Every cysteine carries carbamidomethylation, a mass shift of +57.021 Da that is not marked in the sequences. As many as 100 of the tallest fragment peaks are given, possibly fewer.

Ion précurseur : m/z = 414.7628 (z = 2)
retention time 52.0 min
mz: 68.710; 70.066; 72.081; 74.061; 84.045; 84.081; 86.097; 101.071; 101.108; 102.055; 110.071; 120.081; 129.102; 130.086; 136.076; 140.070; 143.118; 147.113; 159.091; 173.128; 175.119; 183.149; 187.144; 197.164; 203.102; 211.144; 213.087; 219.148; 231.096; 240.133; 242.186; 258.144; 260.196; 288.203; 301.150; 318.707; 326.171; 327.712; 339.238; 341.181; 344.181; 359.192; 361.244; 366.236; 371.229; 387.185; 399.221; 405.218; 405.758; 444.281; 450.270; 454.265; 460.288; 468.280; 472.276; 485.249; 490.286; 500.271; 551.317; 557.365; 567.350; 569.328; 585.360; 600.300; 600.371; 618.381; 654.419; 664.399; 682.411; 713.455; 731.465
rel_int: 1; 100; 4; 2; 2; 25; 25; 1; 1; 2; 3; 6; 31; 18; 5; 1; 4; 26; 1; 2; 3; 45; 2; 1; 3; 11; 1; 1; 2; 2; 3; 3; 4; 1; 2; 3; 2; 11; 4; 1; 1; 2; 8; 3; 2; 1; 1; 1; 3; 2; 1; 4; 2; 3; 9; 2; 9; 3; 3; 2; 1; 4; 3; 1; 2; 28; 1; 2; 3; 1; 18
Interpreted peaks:
| m/z | ion |
|---|---|
| 70.066 | immonium P |
| 183.149 | int(LP-CO) |
| 129.102 | y1-H2O |
| 147.113 | y1 |
| 84.081 | immonium K-NH3 |
| 86.097 | immonium L/I |
| 130.086 | y1-NH3 |
| 211.144 | int(LP) |
| 472.276 | b4 |
| 339.238 | y3-H2O |
| 454.265 | b4-H2O |
| 468.280 | y4-H2O |
| 405.758 | parent-H2O++ |
| 242.186 | int(KL) |
| 585.360 | b5 |
| 682.411 | b6 |
| 444.281 | a4 |
| 74.061 | a1 |
| 84.045 | immonium E-H2O |
| 371.229 | int(KLE) |
| 102.055 | immonium E |
| 664.399 | b6-H2O |
| 557.365 | a5 |
| 567.350 | b5-H2O |
| 101.108 | immonium K |
| 654.419 | a6 |
Candidate: TKLELPK
Chance of being right: 35%
Next best: nothing close
Neutral mass: 827.511 Da

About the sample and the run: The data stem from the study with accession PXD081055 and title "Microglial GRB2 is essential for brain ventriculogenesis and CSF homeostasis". This sample is of Mus musculus origin. Sample details: material: whole brain; genotype: wild type (Grb2 fl/fl control). The digesting enzyme was trypsin. Fragmentation was carried out by HCD, with Q Exactive Plus as the instrument.